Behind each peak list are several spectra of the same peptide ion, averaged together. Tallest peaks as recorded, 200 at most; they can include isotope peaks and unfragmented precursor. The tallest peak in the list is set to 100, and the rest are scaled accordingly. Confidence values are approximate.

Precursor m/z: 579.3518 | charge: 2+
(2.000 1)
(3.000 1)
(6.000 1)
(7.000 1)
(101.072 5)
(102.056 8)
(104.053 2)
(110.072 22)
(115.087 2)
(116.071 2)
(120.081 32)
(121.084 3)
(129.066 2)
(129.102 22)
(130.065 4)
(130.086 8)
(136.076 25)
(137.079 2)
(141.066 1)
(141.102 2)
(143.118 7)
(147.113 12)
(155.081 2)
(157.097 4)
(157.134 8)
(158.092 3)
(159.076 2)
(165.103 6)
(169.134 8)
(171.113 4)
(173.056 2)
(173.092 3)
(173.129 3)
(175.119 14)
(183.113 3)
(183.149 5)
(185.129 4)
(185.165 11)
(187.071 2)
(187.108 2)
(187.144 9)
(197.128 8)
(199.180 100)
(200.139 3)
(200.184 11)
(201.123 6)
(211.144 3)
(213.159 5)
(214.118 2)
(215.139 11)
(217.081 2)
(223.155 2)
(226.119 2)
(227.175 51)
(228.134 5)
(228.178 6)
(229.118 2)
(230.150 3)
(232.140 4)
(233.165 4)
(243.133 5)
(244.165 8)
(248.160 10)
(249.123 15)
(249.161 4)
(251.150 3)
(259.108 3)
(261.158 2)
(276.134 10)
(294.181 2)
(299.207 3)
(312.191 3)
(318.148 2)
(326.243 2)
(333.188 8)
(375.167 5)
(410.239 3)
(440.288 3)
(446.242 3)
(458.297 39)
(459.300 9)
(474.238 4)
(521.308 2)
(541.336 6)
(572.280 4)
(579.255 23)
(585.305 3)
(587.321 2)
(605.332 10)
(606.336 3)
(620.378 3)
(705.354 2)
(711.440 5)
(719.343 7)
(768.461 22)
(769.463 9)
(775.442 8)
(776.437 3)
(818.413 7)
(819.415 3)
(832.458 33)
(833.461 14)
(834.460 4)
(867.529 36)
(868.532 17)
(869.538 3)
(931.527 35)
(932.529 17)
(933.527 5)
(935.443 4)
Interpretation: IIVGGIM[Oxidation]PITK
Conf.: confident, 99%
Modifications: oxidation on M7
Molecular formula: C53H96N12O14S
Monoisotopic mass: 1156.6890 Da
Intensity explained: 65%
Bond coverage: 8 of 10
Protein match: 4-deoxy-L-threo-5-hexosulose-uronate ketol-isomerase (kduI, Q46938)
Residues: 45-55
Organism: Escherichia coli
Identified fragments:
m/z 104.053: immonium M
m/z 129.102: y1-H2O
m/z 130.086: y1-NH3
m/z 143.118: internal-GI-CO
m/z 147.113: y1
m/z 157.097: internal-VG
m/z 171.113: internal-GI
m/z 183.149: internal-PI-CO
m/z 185.165: internal-IV-CO
m/z 187.144: internal-IT-CO
m/z 197.128: internal-IT-H2O
m/z 199.180: a2
m/z 200.184: a2 13C
m/z 211.144: internal-PI
m/z 213.159: internal-IV
m/z 214.118: internal-VGG
m/z 215.139: internal-IT
m/z 227.175: b2
m/z 228.134: internal-GGI
m/z 228.178: b2 13C
m/z 230.150: y2-H2O
m/z 248.160: y2
m/z 294.181: internal-PIT-H2O
m/z 312.191: internal-PIT
m/z 318.148: internal-GIM[Oxidation]
m/z 326.243: b3
m/z 375.167: internal-GGIM[Oxidation]
m/z 440.288: b5
m/z 458.297: y4
m/z 459.300: y4 13C
m/z 541.336: y5-CH4SO
m/z 587.321: y5-H2O
m/z 605.332: y5
m/z 606.336: y5 13C
m/z 711.440: y7-CH4SO
m/z 768.461: y8-CH4SO
m/z 769.463: y8-CH4SO 13C
m/z 775.442: y7
m/z 776.437: y7 13C
m/z 832.458: y8
m/z 833.461: y8 13C
m/z 834.460: y8 13C2
m/z 867.529: y9-CH4SO
m/z 868.532: y9-CH4SO 13C
m/z 869.538: y9-CH4SO 13C2
m/z 931.527: y9
m/z 932.529: y9 13C
m/z 933.527: y9 13C2

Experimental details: The biological source of the sample is Escherichia coli. MS2 fragmentation method: HCD.